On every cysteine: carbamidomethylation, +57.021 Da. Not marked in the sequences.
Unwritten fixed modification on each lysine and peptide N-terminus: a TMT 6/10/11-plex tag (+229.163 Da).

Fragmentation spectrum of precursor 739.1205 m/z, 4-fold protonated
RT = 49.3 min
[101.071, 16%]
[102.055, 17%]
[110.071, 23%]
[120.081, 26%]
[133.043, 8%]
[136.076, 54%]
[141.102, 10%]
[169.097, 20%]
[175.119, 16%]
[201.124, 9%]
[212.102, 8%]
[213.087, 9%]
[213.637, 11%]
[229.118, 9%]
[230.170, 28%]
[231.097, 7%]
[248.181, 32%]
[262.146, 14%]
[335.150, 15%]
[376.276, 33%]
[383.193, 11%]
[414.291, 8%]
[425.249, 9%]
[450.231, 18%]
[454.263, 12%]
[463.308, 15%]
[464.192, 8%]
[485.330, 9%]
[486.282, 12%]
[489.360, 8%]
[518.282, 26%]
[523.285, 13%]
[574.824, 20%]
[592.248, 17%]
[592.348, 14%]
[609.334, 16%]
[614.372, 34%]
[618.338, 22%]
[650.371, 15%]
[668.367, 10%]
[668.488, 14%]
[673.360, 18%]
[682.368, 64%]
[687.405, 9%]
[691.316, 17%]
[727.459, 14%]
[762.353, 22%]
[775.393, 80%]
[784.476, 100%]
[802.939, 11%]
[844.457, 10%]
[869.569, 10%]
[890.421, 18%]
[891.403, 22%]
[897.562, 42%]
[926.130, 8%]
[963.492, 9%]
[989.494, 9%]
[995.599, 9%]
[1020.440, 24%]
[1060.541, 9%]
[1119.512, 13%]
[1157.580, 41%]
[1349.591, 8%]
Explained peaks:
175.119 y1
335.150 y2
464.192 y3
592.248 y4
691.316 y5
762.353 y6
891.403 y7
1020.440 y8
1119.512 y9
1349.591 y11
425.249 b3++
518.282 b5++
574.824 b6++
618.338 b7++
682.368 b8++
802.939 b10++
609.334 b7-H2O++
673.360 b8-H2O++
844.457 b11-H2O++
101.071 immonium Q
102.055 immonium E
133.043 immonium C(cam)
230.170 cleaved tag
Candidate sequences:
#1 KM(+15.99)DADLSQLQTEVEEAVQECR (prob. 0.99)
Modifications: oxidation on M2; Elemental formula: C116[13C]8H207N31[15N]2O45S2; Theoretical neutral mass: 2952.4574 Da; Error: -1.5 ppm; Cleavages seen: 15 of 20; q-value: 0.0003; Source protein: Myosin-7 (MYH7, P12883); Protein positions: 1729-1749; Observed mass: 2952.453 Da; Residues whose order the peaks leave open: K1-D3, A4-D5, L9-Q10, T11-E12

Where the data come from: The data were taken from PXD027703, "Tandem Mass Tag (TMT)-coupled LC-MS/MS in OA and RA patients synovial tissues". Origin (species): Homo sapiens. The sample: run type: fraction series; material: synovial tissue; mixed groups: rheumatoid arthritis pools and osteoarthritis pools; extract: high pH reversed-phase peptide fraction. Proteins were cut into peptides with trypsin. Which instrument and fragmentation? Q Exactive and HCD.